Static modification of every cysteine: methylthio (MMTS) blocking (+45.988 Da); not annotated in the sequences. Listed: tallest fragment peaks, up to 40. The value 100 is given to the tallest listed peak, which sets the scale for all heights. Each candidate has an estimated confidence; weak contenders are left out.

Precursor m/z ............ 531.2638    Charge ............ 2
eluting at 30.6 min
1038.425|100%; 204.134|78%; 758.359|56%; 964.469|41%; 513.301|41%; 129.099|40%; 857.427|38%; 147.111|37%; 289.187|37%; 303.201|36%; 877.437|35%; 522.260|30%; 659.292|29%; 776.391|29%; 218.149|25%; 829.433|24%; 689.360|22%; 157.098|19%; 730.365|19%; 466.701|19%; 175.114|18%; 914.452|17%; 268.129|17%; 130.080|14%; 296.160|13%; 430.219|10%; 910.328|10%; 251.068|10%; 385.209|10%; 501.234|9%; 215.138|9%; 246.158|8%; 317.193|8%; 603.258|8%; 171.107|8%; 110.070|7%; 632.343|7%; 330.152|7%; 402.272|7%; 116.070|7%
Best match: PSTSGVTDAAR (99%)
Mass error: -1.7 ppm; Bonds covered: 7 of 10; Protein: Venom allergen/ancylostoma secreted protein-like 1 isoform 2 (G4XWW4); Organism: Heligmosomoides polygyrus; Precursor neutral mass: 1060.513 Da
Marked peaks: a2+ = 157.098, y2+ = 246.158, b3-H2O+ = 268.129, y3+ = 317.193, y9-H2O++ = 430.219, prec-H2O++ = 522.260, y6+ = 632.343, y7+ = 689.360, y8+ = 776.391, y9+ = 877.437, y10+ = 964.469

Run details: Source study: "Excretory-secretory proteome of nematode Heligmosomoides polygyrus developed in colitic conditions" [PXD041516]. This one is from Heligmosomoides polygyrus bakeri. Sample conditions: material: excretory-secretory products; time: L4 stage (6 days post infection). The enzyme used for digestion was trypsin. The instrument was LTQ Orbitrap Elite.